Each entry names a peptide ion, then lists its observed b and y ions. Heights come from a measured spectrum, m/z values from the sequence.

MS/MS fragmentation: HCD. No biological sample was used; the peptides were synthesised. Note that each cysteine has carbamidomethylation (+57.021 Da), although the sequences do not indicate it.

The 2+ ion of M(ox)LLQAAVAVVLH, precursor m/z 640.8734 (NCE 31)
<peaks>
156.077 : 99 y_1
261.127 : 87 b_2
269.161 : 39 y_2
368.229 : 22 y_3
374.211 : 100 b_3
454.272 : 5 y_9^2+
467.298 : 16 y_4
502.269 : 8 b_4
538.335 : 23 y_5
573.307 : 8 b_5
637.403 : 16 y_6
708.440 : 34 y_7
743.412 : 3 b_7
779.477 : 45 y_8
814.449 : 4 b_8
907.536 : 41 y_9
1020.620 : 33 y_10
</peaks>

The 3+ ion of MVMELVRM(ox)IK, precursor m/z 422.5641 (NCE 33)
<peaks>
147.113 : 63 y_1
204.120 : 18 y_3^2+
231.116 : 43 b_2
260.197 : 10 y_2
331.705 : 2 y_5^2+
388.247 : 22 y_6^2+
407.232 : 6 y_3
452.768 : 28 y_7^2+
518.288 : 100 y_8^2+
563.333 : 17 y_4
567.822 : 37 y_9^2+
662.402 : 27 y_5
775.486 : 36 y_6
904.528 : 41 y_7
1035.569 : 9 y_8
</peaks>

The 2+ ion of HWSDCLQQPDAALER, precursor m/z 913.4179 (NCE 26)
<peaks>
175.119 : 14 y_1
304.162 : 2 y_2
324.146 : 100 b_2
411.178 : 8 b_3
417.246 : 8 y_3
488.283 : 7 y_4
526.204 : 22 b_4
559.320 : 43 y_5
674.347 : 2 y_6
686.235 : 8 b_5
771.400 : 72 y_7
799.319 : 17 b_6
844.888 : 36 y_14^2+
899.458 : 31 y_8
927.378 : 23 b_7
1027.517 : 23 y_9
1055.436 : 39 b_8
1140.601 : 8 y_10
1267.516 : 18 b_10
1300.631 : 20 y_11
1409.590 : 5 b_12
1415.658 : 10 y_12
1502.690 : 61 y_13
1651.717 : 2 b_14
1688.770 : 6 y_14
</peaks>

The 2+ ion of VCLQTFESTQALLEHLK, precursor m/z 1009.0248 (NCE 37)
<peaks>
147.113 : 3 y_1
260.106 : 67 b_2
260.197 : 7 y_2
373.190 : 15 b_3
397.256 : 28 y_3
526.298 : 100 y_4
602.297 : 2 b_5
639.382 : 15 y_5
752.466 : 10 y_6
823.504 : 10 y_7
878.408 : 2 b_7
951.562 : 4 y_8
1052.610 : 6 y_9
1139.642 : 14 y_10
1268.684 : 10 y_11
1415.753 : 8 y_12
1516.801 : 9 y_13
1644.859 : 1 y_14
1757.943 : 1 y_15
</peaks>

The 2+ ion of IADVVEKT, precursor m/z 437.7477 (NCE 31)
<peaks>
120.066 : 100 y_1
185.128 : 21 b_2
248.160 : 25 y_2
300.155 : 16 b_3
377.203 : 16 y_3
399.224 : 3 b_4
476.271 : 15 y_4
575.340 : 7 y_5
690.367 : 19 y_6
761.404 : 32 y_7
</peaks>

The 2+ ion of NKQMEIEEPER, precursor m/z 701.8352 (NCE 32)
<peaks>
175.119 : 16 y_1
243.145 : 34 b_2
371.204 : 31 b_3
401.214 : 34 y_3
502.244 : 6 b_4
530.257 : 24 y_4
631.287 : 4 b_5
644.814 : 14 y_10^2+
659.299 : 30 y_5
744.371 : 3 b_6
772.384 : 30 y_6
873.413 : 2 b_7
901.426 : 44 y_7
1002.456 : 2 b_8
1032.467 : 100 y_8
1160.525 : 80 y_9
</peaks>

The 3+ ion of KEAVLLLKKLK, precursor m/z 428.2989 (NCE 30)
<peaks>
147.113 : 27 y_1
258.145 : 12 b_2
260.197 : 31 y_2
315.239 : 22 y_5^2+
329.182 : 6 b_3
371.781 : 16 y_6^2+
388.292 : 51 y_3
477.857 : 18 y_8^2+
512.350 : 6 b_9^2+
513.376 : 49 y_9^2+
516.387 : 78 y_4
541.334 : 65 b_5
568.892 : 63 b_10^2+
577.897 : 100 y_10^2+
629.471 : 82 y_5
654.419 : 35 b_6
742.555 : 45 y_6
855.639 : 29 y_7
895.598 : 8 b_8
</peaks>

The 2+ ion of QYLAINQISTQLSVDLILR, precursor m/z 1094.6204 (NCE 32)
<peaks>
175.119 : 23 y_1
288.203 : 16 y_2
292.129 : 42 b_2
401.287 : 13 y_3
405.213 : 51 b_3
476.250 : 45 b_4
514.371 : 48 y_4
589.334 : 6 b_5
629.398 : 18 y_5
703.377 : 6 b_6
728.466 : 6 y_6
815.499 : 32 y_7
831.436 : 11 b_7
928.583 : 18 y_8
1031.552 : 12 b_9
1056.641 : 17 y_9
1157.689 : 26 y_10
1244.721 : 100 y_11
1357.805 : 35 y_12
1485.864 : 12 y_13
1599.906 : 38 y_14
</peaks>

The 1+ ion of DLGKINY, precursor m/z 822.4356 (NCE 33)
<peaks>
229.118 : 22 b_2
286.140 : 10 b_3
296.124 : 8 y_2
414.235 : 49 b_4
527.319 : 100 b_5
537.303 : 17 y_4
594.325 : 15 y_5
641.362 : 20 b_6
707.409 : 8 y_6
</peaks>

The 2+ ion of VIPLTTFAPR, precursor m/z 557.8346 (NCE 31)
<peaks>
175.119 : 2 y_1
213.160 : 13 b_2
272.172 : 4 y_2
296.166 : 1 y_5^2+
310.213 : 2 b_3
343.209 : 8 y_3
451.758 : 67 y_8^2+
490.277 : 15 y_4
508.300 : 2 y_9^2+
591.325 : 28 y_5
692.373 : 100 y_6
805.457 : 27 y_7
902.509 : 90 y_8
</peaks>

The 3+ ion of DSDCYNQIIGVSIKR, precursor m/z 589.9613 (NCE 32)
<peaks>
175.119 : 12 y_1
203.066 : 17 b_2
252.169 : 2 y_4^2+
301.703 : 1 y_5^2+
303.214 : 4 y_2
318.093 : 5 b_3
330.214 : 10 y_6^2+
386.756 : 13 y_7^2+
416.298 : 4 y_3
443.298 : 3 y_8^2+
478.124 : 5 b_4
503.330 : 30 y_4
507.327 : 4 y_9^2+
564.348 : 20 y_10^2+
602.398 : 9 y_5
641.187 : 4 b_5
645.880 : 25 y_11^2+
659.420 : 100 y_6
725.895 : 14 y_12^2+
755.230 : 3 b_6
772.504 : 88 y_7
783.409 : 22 y_13^2+
883.289 : 10 b_7
885.588 : 26 y_8
996.373 : 1 b_8
1013.647 : 11 y_9
1127.690 : 7 y_10
</peaks>

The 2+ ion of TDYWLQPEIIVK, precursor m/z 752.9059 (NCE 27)
<peaks>
147.113 : 7 y_1
217.082 : 18 b_2
246.181 : 7 y_2
359.265 : 11 y_3
380.145 : 50 b_3
472.349 : 6 y_4
563.337 : 4 y_9^2+
566.225 : 29 b_4
601.392 : 2 y_5
644.869 : 5 y_10^2+
679.309 : 21 b_5
698.445 : 100 y_6
807.367 : 8 b_6
826.503 : 44 y_7
939.587 : 65 y_8
1125.667 : 26 y_9
1146.547 : 1 b_9
1288.730 : 5 y_10
</peaks>

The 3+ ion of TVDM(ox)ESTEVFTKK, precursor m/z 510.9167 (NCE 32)
<peaks>
147.113 : 63 y_1
201.123 : 69 b_2
275.208 : 31 y_2
311.700 : 9 y_5^2+
316.150 : 8 b_3
376.255 : 31 y_3
463.186 : 9 b_4
523.324 : 69 y_4
534.782 : 8 y_9^2+
592.228 : 7 b_5
608.300 : 23 y_10^2+
622.392 : 44 y_5
665.813 : 100 y_11^2+
715.348 : 14 y_12^2+
751.435 : 31 y_6
852.483 : 31 y_7
939.515 : 49 y_8
1068.557 : 51 y_9
</peaks>

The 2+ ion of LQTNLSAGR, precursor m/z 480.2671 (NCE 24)
<peaks>
232.140 : 3 y_2
242.150 : 43 b_2
303.178 : 5 y_3
343.198 : 4 b_3
359.696 : 1 y_7^2+
390.210 : 20 y_4
423.725 : 8 y_8^2+
457.241 : 2 b_4
503.294 : 8 y_5
570.325 : 2 b_5
617.337 : 16 y_6
718.384 : 100 y_7
846.443 : 3 y_8
</peaks>